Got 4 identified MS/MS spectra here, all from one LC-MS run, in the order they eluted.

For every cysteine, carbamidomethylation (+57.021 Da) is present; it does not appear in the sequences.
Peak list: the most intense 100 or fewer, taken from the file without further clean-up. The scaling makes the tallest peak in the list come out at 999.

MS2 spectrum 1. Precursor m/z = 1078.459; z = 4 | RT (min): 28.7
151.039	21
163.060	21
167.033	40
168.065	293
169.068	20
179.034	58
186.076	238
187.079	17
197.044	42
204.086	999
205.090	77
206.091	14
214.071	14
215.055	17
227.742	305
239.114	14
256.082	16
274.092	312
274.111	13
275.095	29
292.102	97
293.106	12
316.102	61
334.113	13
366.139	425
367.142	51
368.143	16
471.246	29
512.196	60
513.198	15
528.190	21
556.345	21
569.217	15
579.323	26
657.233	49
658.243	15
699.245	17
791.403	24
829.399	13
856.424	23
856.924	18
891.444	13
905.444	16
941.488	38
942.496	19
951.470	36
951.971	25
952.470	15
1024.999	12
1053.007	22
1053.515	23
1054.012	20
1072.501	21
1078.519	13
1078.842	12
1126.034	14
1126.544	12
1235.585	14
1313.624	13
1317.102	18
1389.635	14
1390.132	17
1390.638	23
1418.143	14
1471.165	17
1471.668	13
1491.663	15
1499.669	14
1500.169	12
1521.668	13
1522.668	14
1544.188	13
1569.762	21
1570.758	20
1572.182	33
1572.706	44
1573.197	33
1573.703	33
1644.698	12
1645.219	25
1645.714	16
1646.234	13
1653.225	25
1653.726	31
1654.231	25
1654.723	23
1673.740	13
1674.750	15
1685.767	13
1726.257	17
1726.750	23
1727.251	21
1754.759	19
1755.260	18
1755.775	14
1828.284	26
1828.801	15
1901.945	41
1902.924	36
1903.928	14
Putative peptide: THNLTNLNPDLQYR plus an N-glycan near 2612 Da; its composition is open
Certainty: good, 90%
Interpreted peaks: y4 at 579.323; y6 at 791.403; y7 at 905.444; b2 at 239.114; b8-NH3 at 891.444; ox HexNAc-2H2O at 168.065; ox HexNAc-H2O at 186.076; ox HexNAc at 204.086; ox NeuAc-H2O at 274.092; ox NeuAc at 292.102; ox HexHexNAc at 366.139; ox HexHexNAcFuc at 512.196; ox Hex2HexNAc at 528.190; ox HexHexNAcNeuAc at 657.233; Y1++ at 951.470; Y2++ at 1053.007; Y2+Fuc++ at 1126.034; Y1 at 1901.945; ox HexNAc-2H2O isotope at 169.068; ox HexNAc-H2O isotope at 187.079; ox HexNAc isotope at 205.090; ox HexNAc 2nd isotope at 206.091; ox NeuAc-H2O isotope at 275.095; ox NeuAc isotope at 293.106; ox HexHexNAc isotope at 367.142; ox HexHexNAc 2nd isotope at 368.143; ox HexHexNAcFuc isotope at 513.198; Y1++ isotope at 951.971; Y1++ 2nd isotope at 952.470; Y2++ isotope at 1053.515; Y2++ 2nd isotope at 1054.012; Y2+Fuc++ isotope at 1126.544

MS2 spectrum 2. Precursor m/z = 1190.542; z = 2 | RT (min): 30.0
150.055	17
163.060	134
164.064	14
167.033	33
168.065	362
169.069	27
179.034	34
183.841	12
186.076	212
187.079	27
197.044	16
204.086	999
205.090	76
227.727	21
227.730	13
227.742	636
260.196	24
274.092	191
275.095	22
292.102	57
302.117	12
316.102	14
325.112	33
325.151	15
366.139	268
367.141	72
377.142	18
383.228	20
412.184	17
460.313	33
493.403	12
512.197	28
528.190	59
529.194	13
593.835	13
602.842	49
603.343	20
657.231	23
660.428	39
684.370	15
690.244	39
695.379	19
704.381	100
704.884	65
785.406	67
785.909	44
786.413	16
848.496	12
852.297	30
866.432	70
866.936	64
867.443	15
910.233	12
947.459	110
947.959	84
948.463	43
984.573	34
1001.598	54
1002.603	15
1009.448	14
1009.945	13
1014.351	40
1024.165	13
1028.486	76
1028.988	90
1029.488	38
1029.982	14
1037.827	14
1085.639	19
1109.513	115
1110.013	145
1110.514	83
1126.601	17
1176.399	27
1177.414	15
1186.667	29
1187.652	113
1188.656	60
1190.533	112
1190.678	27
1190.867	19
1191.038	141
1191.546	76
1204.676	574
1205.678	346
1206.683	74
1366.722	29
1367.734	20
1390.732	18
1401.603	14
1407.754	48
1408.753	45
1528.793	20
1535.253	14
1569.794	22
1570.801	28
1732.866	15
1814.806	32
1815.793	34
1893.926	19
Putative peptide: QNVSLSILK carrying about 1378 Da of N-glycan of unsettled composition
Certainty: good, 90%
Interpreted peaks: y2 at 260.196; y4 at 460.313; y6 at 660.428; b3-NH3 at 325.151; b4-NH3 at 412.184; ox HexNAc-2H2O at 168.065; ox HexNAc-H2O at 186.076; ox HexNAc at 204.086; ox HexHexNAc at 366.139; ox Hex2HexNAc at 528.190; Y1++ at 602.842; Y2++ at 704.381; Y3++ at 785.406; Y4++ at 866.432; Y5++ at 947.459; Y0 at 1001.598; Y1 at 1204.676; Y2 at 1407.754; Y3 at 1569.794; Y5 at 1893.926; precursor++ at 1190.533; ox HexNAc-2H2O isotope at 169.069; ox HexNAc-H2O isotope at 187.079; ox HexNAc isotope at 205.090; ox HexHexNAc isotope at 367.141; ox Hex2HexNAc isotope at 529.194; Y1++ isotope at 603.343; Y2++ isotope at 704.884; Y3++ isotope at 785.909; Y3++ 2nd isotope at 786.413; Y4++ isotope at 866.936; Y4++ 2nd isotope at 867.443; Y5++ isotope at 947.959; Y5++ 2nd isotope at 948.463; Y0 isotope at 1002.603; precursor++ isotope at 1191.038; precursor++ 2nd isotope at 1191.546; Y1 isotope at 1205.678; Y1 2nd isotope at 1206.683; Y2 isotope at 1408.753; Y3 isotope at 1570.801

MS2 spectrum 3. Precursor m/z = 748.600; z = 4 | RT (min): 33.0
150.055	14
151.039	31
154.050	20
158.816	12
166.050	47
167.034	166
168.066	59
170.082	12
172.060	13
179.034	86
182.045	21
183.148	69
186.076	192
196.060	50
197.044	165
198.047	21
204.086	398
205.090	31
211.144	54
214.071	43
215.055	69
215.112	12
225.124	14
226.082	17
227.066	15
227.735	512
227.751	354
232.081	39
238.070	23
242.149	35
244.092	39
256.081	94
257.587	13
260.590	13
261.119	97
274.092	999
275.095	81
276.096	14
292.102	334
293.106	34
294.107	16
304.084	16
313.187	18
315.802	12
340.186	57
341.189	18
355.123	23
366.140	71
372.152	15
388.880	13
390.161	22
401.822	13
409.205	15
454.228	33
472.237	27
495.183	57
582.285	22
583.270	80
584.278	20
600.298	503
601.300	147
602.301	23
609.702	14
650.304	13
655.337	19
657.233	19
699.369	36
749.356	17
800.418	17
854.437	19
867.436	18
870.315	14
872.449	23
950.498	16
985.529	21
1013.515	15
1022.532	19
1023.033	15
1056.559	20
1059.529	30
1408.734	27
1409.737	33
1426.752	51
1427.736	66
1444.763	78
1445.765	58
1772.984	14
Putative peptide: IQASVATNSIASTTVPLENQ with O-linked sugar of composition HexNAc1Hex1NeuAc2 (+947.323 Da); the site is not settled
Certainty: good, 90%
Interpreted peaks: y2 at 261.119; y3 at 390.161; y5 at 600.298; y6 at 699.369; y7 at 800.418; y10 at 1059.529; b2 at 242.149; b3 at 313.187; b9 at 872.449; b10 at 985.529; b11 at 1056.559; b15 at 1444.763; y2-NH3 at 244.092; y3-H2O at 372.152; y5-H2O at 582.285; y5-NH3 at 583.270; b2-NH3 at 225.124; b9-H2O at 854.437; b15-H2O at 1426.752; b15-NH3 at 1427.736; ox HexNAc-2H2O at 168.066; ox HexNAc-H2O at 186.076; ox HexNAc at 204.086; ox NeuAc-H2O at 274.092; ox NeuAc at 292.102; ox HexHexNAc at 366.140; ox HexHexNAcNeuAc at 657.233; Y0++ at 1022.532; PL-CO internal at 183.148; PL internal at 211.144; PLE internal at 340.186; PLEN internal at 454.228; ox HexNAc isotope at 205.090; ox NeuAc-H2O isotope at 275.095; ox NeuAc-H2O 2nd isotope at 276.096; ox NeuAc isotope at 293.106; ox NeuAc 2nd isotope at 294.107; PLE internal isotope at 341.189; y5-NH3 isotope at 584.278; y5 isotope at 601.300; y5 2nd isotope at 602.301; Y0++ isotope at 1023.033; b15 isotope at 1445.765

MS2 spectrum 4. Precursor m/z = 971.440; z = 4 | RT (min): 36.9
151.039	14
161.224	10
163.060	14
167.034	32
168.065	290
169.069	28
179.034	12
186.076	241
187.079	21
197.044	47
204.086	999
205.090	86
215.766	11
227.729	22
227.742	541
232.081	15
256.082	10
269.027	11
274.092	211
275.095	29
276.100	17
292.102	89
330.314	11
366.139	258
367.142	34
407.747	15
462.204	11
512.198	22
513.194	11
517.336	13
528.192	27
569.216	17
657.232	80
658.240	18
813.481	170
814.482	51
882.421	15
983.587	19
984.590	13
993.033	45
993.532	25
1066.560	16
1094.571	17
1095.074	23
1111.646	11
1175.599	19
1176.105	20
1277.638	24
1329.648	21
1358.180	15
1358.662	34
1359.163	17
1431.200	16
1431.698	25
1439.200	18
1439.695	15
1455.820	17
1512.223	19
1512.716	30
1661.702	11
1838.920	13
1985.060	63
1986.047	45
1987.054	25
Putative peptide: NN[Glycan:HexNAc5Hex4Fuc1NeuAc1]VTEIQGIPGAASGLIK
Certainty: good, 90%
Molecular formula: C158H264N28O83
Bonds covered: 5 of 17
Interpreted peaks: y5 at 517.336; y9 at 813.481; y11 at 983.587; y12 at 1111.646; b10 at 1066.560; ox HexNAc-2H2O at 168.065; ox HexNAc-H2O at 186.076; ox HexNAc at 204.086; ox NeuAc-H2O at 274.092; ox NeuAc at 292.102; ox HexHexNAc at 366.139; ox HexHexNAcFuc at 512.198; ox Hex2HexNAc at 528.192; ox HexHexNAcNeuAc at 657.232; Y1++ at 993.033; Y2++ at 1094.571; Y3++ at 1175.599; Y1 at 1985.060; ox HexNAc-2H2O isotope at 169.069; ox HexNAc-H2O isotope at 187.079; ox HexNAc isotope at 205.090; ox NeuAc-H2O isotope at 275.095; ox HexHexNAc isotope at 367.142; ox HexHexNAcNeuAc isotope at 658.240; y9 isotope at 814.482; y11 isotope at 984.590; Y1++ isotope at 993.532; Y2++ isotope at 1095.074; Y3++ isotope at 1176.105; Y1 isotope at 1986.047; Y1 2nd isotope at 1987.054

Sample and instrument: For digestion, trypsin was used. Fragmentation was carried out by HCD.